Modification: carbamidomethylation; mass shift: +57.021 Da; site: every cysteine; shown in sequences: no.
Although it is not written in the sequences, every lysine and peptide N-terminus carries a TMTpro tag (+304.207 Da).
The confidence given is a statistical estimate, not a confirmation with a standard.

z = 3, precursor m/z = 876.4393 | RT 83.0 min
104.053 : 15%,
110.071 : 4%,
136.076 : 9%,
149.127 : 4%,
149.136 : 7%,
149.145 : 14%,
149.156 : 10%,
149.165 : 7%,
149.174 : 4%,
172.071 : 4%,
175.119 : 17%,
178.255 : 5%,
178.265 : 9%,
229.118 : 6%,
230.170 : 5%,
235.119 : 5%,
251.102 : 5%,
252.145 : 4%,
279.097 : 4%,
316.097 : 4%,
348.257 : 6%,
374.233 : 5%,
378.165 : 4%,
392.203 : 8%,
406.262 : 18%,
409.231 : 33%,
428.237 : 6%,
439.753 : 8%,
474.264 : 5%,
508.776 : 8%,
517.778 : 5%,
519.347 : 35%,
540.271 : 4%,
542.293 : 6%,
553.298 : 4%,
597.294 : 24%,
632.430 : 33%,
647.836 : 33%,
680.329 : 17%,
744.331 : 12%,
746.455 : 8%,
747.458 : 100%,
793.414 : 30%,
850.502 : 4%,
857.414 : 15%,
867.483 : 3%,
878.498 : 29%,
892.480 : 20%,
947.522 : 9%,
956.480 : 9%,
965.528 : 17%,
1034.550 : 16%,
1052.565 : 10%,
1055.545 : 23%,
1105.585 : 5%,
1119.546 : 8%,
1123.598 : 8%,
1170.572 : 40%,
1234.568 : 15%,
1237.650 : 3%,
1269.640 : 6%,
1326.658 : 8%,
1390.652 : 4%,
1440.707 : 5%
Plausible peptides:
- TIIDMSSANGVDYVIM(ox)GMPHR 99%
PTMs: oxidation on M16
Formula: C106[13C]7H184N28[15N]2O35S3
Error: +3.1 ppm
Matched intensity: 79%
Bond coverage: 18 of 20
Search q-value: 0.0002
Protein's organism: Mus musculus
Observed mass: 2626.296 Da
Peak assignments: y1 at 175.119 | y3 at 409.231 | y4 at 540.271 | y5 at 597.294 | y6 at 744.331 | y7 at 857.414 | y8 at 956.480 | y9 at 1119.546 | y10 at 1234.568 | y12 at 1390.652 | b1 at 406.262 | b2 at 519.347 | b3 at 632.430 | b4 at 747.458 | b5 at 878.498 | b6 at 965.528 | b7 at 1052.565 | b8 at 1123.598 | b9 at 1237.650 | y3-NH3 at 392.203 | y6-CH4SO at 680.329 | y7-CH4SO at 793.414 | y8-CH4SO at 892.480 | y9-CH4SO at 1055.545 | y10-CH4SO at 1170.572 | y11-CH4SO at 1269.640 | y12-CH4SO at 1326.658 | y13-CH4SO at 1440.707 | b6-H2O at 947.522 | b7-H2O at 1034.550 | b8-H2O at 1105.585 | a5 at 850.502 | internal NG at 172.071 | internal ID at 229.118 | internal PH at 235.119 | internal DY-CO at 251.102 | internal DY at 279.097 | internal VDY at 378.165 | immonium M at 104.053 | immonium H at 110.071 | immonium Y at 136.076

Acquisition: The analysed material came from Mus musculus. Sample conditions: material: heart. Proteolysis: trypsin. Fragmentation by HCD; spectra measured on Orbitrap Fusion Lumos.